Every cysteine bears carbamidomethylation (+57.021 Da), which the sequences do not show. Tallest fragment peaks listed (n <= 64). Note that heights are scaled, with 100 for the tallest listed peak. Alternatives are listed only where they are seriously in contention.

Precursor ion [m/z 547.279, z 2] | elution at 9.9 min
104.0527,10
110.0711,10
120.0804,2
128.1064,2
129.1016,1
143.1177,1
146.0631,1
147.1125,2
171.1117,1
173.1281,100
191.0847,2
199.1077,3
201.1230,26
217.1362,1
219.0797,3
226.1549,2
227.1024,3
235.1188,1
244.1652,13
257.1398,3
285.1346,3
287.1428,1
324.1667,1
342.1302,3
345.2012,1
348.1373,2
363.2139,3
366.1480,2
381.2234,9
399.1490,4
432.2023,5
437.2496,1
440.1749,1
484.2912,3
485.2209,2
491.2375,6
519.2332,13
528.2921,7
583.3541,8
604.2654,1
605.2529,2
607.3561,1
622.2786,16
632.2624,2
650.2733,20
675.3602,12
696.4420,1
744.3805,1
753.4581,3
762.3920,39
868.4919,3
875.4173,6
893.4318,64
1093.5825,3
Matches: {"SIMSFFHPK": 0.99}
Modified residues: none | Chemical formula: C52H76N12O12S | Intensity explained: 78% | Measured neutral mass: 1092.543 Da
Ion assignments: 104.05 Imm-M | 110.07 Imm-H | 120.08 Imm-F | 129.10 y1-18 | 147.11 y1 | 173.13 a2 | 191.08 MS-28 internal | 201.12 b2 | 219.08 MS internal | 226.15 y2-18 | 235.12 HP internal | 244.17 y2 | 257.14 FH-28 internal | 285.13 FH internal | 348.14 MSF-18 internal | 363.21 y3-18 | 366.15 MSF internal | 381.22 y3 | 432.20 FFH internal | 519.23 SFFH internal | 528.29 y4 | 675.36 y5 | 744.38 y6-18 | 762.39 y6 | 875.42 y7-18 | 893.43 y7

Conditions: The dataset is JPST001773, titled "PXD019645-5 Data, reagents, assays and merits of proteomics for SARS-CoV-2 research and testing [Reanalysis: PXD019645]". Enzyme: trypsin. Source instrument: Orbitrap Fusion Lumos.